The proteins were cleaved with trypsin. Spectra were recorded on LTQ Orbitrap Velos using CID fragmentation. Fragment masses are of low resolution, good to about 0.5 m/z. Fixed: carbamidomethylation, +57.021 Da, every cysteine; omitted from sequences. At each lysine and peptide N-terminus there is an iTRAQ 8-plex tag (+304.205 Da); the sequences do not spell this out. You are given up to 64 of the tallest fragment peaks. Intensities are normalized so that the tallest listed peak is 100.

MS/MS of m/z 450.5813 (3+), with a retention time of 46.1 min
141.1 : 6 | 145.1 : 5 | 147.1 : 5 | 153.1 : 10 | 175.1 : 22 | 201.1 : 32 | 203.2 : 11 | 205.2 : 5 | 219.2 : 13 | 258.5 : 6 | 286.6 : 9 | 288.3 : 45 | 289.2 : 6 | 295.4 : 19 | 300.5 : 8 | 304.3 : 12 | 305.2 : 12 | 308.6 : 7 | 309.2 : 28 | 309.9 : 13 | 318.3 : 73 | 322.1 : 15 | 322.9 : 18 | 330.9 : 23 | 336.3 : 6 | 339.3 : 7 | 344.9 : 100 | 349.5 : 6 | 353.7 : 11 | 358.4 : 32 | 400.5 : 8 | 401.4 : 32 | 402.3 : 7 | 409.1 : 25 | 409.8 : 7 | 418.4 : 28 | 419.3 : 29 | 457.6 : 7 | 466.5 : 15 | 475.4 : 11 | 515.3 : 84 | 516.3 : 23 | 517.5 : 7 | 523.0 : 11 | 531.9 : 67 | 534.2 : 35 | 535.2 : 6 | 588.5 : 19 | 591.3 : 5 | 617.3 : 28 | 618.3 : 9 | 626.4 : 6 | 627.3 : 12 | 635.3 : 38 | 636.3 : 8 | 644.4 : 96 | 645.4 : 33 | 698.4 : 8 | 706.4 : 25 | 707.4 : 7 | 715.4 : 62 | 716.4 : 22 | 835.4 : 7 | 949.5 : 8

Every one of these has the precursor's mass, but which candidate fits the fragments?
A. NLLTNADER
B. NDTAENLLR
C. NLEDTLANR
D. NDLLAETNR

B, i.e. NDTAENLLR.

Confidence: near certain
Ions assigned: 344.9 -> b4-H2O^2, 644.4 -> y5, 515.3 -> y4, 318.3 -> b3^2, 531.9 -> b7^2, 715.4 -> y6, 288.3 -> y2, 635.3 -> b3, 534.2 -> b2, 645.4 -> y5 13C, 201.1 -> y3^2, 401.4 -> y3, 358.4 -> y6^2, 419.3 -> b1, 418.4 -> b5^2, 617.3 -> b3-H2O, 706.4 -> b4, 409.1 -> y7^2 or b5-H2O^2, 175.1 -> y1, 716.4 -> y6 13C, 588.5 -> b8^2, 322.9 -> y5^2, 466.5 -> y8^2 or b6-H2O^2, 627.3 -> y5-NH3, 475.4 -> b6^2, 353.7 -> b4^2, 523.0 -> b7-H2O^2, 949.5 -> b6, 636.3 -> b3 13C, 698.4 -> y6-NH3, 835.4 -> b5, 707.4 -> b4 13C, 402.3 -> y3 13C, 626.4 -> y5-H2O, 258.5 -> y4^2, 535.2 -> b2 13C